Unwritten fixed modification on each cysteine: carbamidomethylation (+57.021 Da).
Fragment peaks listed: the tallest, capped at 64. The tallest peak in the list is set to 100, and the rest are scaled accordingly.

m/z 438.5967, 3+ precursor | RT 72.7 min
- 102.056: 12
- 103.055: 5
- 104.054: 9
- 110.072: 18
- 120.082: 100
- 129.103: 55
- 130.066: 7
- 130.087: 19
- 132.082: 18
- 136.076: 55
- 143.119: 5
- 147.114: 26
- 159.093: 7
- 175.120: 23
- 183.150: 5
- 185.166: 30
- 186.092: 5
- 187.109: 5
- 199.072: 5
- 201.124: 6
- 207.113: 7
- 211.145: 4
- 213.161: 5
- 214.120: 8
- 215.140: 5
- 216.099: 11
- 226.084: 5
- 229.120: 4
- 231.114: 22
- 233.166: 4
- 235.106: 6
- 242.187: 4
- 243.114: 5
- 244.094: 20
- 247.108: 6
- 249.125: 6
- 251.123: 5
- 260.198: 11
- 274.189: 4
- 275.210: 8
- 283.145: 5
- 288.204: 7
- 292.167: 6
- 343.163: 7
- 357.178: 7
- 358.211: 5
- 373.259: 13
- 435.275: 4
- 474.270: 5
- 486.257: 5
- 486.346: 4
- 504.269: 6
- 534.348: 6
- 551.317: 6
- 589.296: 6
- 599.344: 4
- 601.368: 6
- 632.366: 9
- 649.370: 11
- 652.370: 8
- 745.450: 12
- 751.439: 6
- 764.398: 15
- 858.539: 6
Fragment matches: y1 147.114, y2 260.198, y4 504.269, y5 632.366, y6 745.450, y7 858.539, y9++ 551.317, b2 213.161, y1-H2O 129.103, y1-NH3 130.087, y2-H2O 242.187, y4-H2O 486.257, a2 185.166, imm. E 102.056
Possible sequences:
  LVNEILKDEIK | 99%
Mods: none
Precursor mass error: +6.1 ppm
Intensity explained: 28%
Bonds covered: 7 of 10
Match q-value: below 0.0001
Source protein: Bola-like protein (CAALFM_C701440WA, Q5AGV3)
Location: 100-110
Taxon: Candida albicans
Order taken from the database: L1-V2, N3-E4, D8-E9

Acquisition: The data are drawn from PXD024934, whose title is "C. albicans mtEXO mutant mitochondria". Sample origin: Candida albicans. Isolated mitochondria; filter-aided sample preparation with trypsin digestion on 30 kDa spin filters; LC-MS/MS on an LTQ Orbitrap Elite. Protein cleavage by trypsin. Acquired on LTQ Orbitrap Elite with HCD.